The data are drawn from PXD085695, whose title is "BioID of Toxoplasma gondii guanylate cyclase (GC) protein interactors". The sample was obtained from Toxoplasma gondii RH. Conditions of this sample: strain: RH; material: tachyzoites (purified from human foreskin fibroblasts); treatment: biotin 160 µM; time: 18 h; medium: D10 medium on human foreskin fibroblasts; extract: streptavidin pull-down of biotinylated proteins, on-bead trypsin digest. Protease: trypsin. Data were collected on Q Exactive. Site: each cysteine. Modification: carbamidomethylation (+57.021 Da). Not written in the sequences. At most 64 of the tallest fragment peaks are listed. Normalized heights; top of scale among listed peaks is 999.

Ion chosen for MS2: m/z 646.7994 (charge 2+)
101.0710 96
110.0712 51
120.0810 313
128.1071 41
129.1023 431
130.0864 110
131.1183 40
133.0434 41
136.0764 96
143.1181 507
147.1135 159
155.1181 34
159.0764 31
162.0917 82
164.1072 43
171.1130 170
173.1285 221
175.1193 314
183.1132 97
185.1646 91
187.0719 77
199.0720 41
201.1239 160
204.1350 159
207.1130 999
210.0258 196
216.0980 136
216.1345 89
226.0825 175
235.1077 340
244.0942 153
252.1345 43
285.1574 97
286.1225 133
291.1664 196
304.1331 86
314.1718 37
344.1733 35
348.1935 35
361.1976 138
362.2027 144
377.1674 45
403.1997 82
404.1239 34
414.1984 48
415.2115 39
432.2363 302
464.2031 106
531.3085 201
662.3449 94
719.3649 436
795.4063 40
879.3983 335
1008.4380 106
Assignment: GLNECGMVAWR
Conf.: 0.99
Next best: -
Monoisotopic mass: 1291.5802 Da; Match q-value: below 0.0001; Protein: Acetyl-coA carboxylase (BN1205_071180, V4YZX5); Residues: 2680-2690; Taxon: Toxoplasma gondii
Ion assignments:
101.0710 96 unassigned
110.0712 51 unassigned
120.0810 313 unassigned
128.1071 41 unassigned
129.1023 431 unassigned
130.0864 110 unassigned
131.1183 40 unassigned
133.0434 41 imm. C(cam)
136.0764 96 unassigned
143.1181 507 a2
147.1135 159 unassigned
155.1181 34 unassigned
159.0764 31 unassigned
162.0917 82 unassigned
164.1072 43 unassigned
171.1130 170 b2
173.1285 221 unassigned
175.1193 314 y1
183.1132 97 unassigned
185.1646 91 unassigned
187.0719 77 unassigned
199.0720 41 unassigned
201.1239 160 unassigned
204.1350 159 unassigned
207.1130 999 unassigned
210.0258 196 unassigned
216.0980 136 unassigned
216.1345 89 unassigned
226.0825 175 unassigned
235.1077 340 unassigned
244.0942 153 unassigned
252.1345 43 unassigned
285.1574 97 b3
286.1225 133 unassigned
291.1664 196 unassigned
304.1331 86 unassigned
314.1718 37 unassigned
344.1733 35 y2-NH3
348.1935 35 unassigned
361.1976 138 y2
362.2027 144 unassigned
377.1674 45 unassigned
403.1997 82 unassigned
404.1239 34 internal NEC
414.1984 48 b4
415.2115 39 y3-NH3
432.2363 302 y3
464.2031 106 unassigned
531.3085 201 y4
662.3449 94 y5
719.3649 436 y6
795.4063 40 unassigned
879.3983 335 y7
1008.4380 106 y8